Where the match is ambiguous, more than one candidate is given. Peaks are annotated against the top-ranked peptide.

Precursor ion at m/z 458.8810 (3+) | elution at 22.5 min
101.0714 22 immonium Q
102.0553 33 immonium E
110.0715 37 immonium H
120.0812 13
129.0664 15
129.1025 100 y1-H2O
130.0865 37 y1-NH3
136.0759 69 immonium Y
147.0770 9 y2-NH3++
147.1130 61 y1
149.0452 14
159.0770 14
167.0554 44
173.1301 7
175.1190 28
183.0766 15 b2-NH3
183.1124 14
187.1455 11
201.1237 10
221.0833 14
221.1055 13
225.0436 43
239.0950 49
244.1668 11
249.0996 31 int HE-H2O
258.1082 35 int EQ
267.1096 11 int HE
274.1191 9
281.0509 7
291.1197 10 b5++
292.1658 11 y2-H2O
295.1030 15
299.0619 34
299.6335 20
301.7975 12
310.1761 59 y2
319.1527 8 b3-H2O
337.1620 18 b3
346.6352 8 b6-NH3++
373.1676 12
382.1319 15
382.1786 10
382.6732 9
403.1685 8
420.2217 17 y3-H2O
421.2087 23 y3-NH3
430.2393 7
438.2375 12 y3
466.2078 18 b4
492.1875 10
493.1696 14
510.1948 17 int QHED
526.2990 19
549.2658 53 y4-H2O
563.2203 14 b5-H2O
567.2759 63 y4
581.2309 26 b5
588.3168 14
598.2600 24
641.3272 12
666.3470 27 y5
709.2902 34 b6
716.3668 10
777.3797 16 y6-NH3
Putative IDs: {"AQHEDQVEQYK": 0.99}
Chemical formula: C58H87N17O22
Monoisotopic mass: 1373.6212 Da
Explained intensity: 61%
Backbone bonds with an ion: 8 of 10
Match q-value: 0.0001

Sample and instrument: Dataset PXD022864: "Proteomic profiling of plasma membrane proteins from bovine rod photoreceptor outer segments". The study's record names Bos taurus and Mus musculus. Experimental condition: material: retina serial section; section number: 6. The peptides come from proteins digested with trypsin. Measured on Q Exactive HF (HCD).